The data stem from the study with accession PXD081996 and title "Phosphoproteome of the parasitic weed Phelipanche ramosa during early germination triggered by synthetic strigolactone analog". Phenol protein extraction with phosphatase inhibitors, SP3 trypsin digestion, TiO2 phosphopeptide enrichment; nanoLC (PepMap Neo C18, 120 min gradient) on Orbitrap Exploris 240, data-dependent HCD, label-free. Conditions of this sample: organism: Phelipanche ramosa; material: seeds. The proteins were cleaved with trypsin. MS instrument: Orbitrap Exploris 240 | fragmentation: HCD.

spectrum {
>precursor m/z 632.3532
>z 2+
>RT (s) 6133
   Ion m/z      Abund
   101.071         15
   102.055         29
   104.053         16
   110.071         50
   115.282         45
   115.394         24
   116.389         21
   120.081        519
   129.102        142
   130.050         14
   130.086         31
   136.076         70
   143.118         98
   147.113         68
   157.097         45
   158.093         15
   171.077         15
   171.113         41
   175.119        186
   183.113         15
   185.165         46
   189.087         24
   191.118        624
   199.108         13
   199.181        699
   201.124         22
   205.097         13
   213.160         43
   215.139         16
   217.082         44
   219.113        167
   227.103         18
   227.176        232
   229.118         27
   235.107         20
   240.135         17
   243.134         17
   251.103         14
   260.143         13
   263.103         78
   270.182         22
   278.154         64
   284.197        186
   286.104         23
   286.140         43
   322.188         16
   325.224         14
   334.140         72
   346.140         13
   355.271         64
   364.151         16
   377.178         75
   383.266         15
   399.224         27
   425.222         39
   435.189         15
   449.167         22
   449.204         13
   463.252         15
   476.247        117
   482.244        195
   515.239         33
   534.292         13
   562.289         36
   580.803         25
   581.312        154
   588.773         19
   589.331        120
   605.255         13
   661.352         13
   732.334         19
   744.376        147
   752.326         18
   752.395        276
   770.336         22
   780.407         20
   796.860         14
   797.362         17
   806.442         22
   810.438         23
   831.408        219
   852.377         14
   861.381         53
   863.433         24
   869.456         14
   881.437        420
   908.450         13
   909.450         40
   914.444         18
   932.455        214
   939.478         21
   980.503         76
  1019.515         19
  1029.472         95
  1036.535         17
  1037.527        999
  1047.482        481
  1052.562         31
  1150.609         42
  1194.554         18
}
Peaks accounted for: y1 (175.119), y3 (377.178), y4 (476.247), y5 (589.331), y6 (752.395), y7 (881.437), y8 (980.503), y9 (1037.527), y10 (1150.609), b2 (227.176), b3 (284.197), b4 (383.266), y1-NH3 (158.093), y7-H2O (863.433), y8-NH3^2+ (482.244), y9-H2O (1019.515), a2 (199.181), a4 (355.271), int GV-CO (129.102), int IG-CO (143.118), int GV (157.097), int IG (171.113), int IV-CO (185.165), int VE-CO (201.124), int IV (213.160), int VE (229.118), int IGV (270.182), int GVE (286.140), int IGVE (399.224), int GVEY (449.204), imm. E (102.055), imm. Y (136.076)
Candidate peptides:
1. LIGVEYIVSDR: confident
PTMs: none; Calculated monoisotopic mass: 1262.6871 Da; Mass error: +3.8 ppm; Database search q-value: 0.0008; Observed mass: 1262.692 Da